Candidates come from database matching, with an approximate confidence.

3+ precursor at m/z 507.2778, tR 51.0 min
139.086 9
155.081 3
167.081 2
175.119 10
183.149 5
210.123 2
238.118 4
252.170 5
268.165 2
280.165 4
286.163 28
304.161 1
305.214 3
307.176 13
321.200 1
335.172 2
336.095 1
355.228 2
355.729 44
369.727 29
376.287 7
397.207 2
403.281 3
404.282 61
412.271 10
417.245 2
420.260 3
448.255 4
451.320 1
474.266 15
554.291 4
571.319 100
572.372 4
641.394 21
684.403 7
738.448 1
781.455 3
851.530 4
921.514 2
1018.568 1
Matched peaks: 175.119 y1+ +R, 304.161 y2+ +E, 417.245 y3+ +L, 474.266 y4+ +G, 571.319 y5+ +P, 286.163 y5++, 684.403 y6+ +L, 781.455 y7+ +P, 404.282 b1+ +(tmtpro)-V, 572.372 b3+ +PA, 554.291 y5-NH3+, 921.514 y9-H3PO4+, 1018.568 y10-H3PO4+, 641.394 b4-H3PO4+, 738.448 b5-H3PO4+, 851.530 b6-H3PO4+, 376.287 a1+, 155.081 internal-PG, 268.165 internal-LPG, 336.095 internal-PAS(ph), 397.207 internal-PGLE, 305.214 whole tag
Sequence: (tmtpro)-VPAS(ph)PLPGLER [very high]
Bond coverage: 9 of 10; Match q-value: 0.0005; Protein's organism: Homo sapiens

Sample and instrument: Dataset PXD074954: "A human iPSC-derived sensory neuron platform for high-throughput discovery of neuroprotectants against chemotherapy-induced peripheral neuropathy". The sample derives from Homo sapiens. Sample conditions: run type: fraction series; extract: Fe-NTA phosphopeptide enrichment; fraction: 23. The peptides come from proteins digested with trypsin. Acquired on Orbitrap Ascend with HCD.